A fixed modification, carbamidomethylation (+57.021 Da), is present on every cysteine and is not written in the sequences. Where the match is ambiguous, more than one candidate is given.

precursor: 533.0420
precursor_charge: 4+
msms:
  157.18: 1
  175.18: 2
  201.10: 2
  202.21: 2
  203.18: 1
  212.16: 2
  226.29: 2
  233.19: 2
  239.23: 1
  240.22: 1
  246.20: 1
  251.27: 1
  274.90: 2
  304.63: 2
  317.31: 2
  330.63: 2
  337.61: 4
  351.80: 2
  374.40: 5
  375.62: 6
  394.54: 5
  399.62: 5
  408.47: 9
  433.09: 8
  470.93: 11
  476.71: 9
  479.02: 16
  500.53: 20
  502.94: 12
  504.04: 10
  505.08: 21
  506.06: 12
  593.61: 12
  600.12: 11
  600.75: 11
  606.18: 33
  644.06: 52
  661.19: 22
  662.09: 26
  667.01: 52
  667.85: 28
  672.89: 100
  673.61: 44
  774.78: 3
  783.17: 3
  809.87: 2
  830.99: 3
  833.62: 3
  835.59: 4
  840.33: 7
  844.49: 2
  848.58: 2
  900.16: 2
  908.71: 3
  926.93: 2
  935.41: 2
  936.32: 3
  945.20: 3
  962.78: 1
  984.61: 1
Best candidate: ISLHNHLESHKLTNKTEK (99%)
Modified residues: none
Formula: C92H153N29O29
Error: -0.0 ppm
Bonds covered: 10 of 17
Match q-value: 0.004
Observed mass: 2128.139 Da
Stretches of unproven order: H4-N5, S9-K11, L12-N14, K15-E17
Identified fragments: y17(3+) = 672.89, y16(3+) = 644.06, y15(3+) = 606.18, b17(3+) = 662.09, y4 = 505.08, y10(2+) = 593.61, b12(3+) or y12-H2O(3+) = 470.93, y12(3+) = 476.71, b7(2+) = 408.47, y13(2+) = 783.17, y15(2+) = 908.71, y7 = 833.62, y14-H2O(2+) = 830.99, b2 = 201.10

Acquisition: Sample organism: Gallus gallus. The peptides result from digestion with trypsin. Instrument: LTQ Orbitrap Velos. Expect fragment mass errors of up to 0.5 m/z.